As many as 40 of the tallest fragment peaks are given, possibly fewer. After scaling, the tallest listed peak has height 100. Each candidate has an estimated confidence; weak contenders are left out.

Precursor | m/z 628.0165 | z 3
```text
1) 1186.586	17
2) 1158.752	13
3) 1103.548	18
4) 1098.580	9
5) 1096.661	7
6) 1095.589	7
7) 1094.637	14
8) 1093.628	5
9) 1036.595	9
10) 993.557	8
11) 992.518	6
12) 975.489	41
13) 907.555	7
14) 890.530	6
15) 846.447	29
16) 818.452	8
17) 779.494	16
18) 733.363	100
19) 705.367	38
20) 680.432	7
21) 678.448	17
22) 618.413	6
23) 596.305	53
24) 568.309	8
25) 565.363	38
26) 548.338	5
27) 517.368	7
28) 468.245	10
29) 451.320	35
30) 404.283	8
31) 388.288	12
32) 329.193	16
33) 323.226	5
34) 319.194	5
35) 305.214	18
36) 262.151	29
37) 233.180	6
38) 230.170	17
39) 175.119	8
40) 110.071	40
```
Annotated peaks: y1 +K[TMTpro] = 451.320 | y2 +N = 565.363 | y3 +L = 678.448 | y4 +T = 779.494 | y5 +Q = 907.555 | y6 +E = 1036.595 | b1 +[TMTpro]-M[Dioxidation] = 468.245 | b2 +Q = 596.305 | b3 +H = 733.363 | b4 +L = 846.447 | b5 +E = 975.489 | b6 +Q = 1103.548 | y2-NH3 = 548.338 | y5-NH3 = 890.530 | b7-H2O = 1186.586 | a2 = 568.309 | a3 = 705.367 | a4 = 818.452 | immonium H = 110.071 | tag ion = 305.214
Matches:
1. [TMTpro]-M[Dioxidation]QHLEQTLNK[TMTpro], strong, 90%
Formula: C68[13C]14H138N18[15N]4O25S
Theoretical neutral mass: 1881.0275 Da
Explained intensity: 72%
Backbone bonds with an ion: 9 of 9
Residues the ladder does not order: none

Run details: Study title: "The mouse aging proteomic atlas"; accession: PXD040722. Species: Mus musculus. Tissue pulverised in liquid nitrogen; whole-tissue lysate in Laemmli buffer or low-soluble fraction after SDS/water washes; S-Trap trypsin digestion, TMT16plex labelling, high-pH RP fractionation; nano-LC C18 on Orbitrap Fusion Lumos, positive DDA. Sample conditions: strain: C57BL/6J; genotype: wild type; mixed in run: ages 6, 15, 24 and 30 months. The protease used was trypsin. Instrument for these spectra: Orbitrap Fusion Lumos.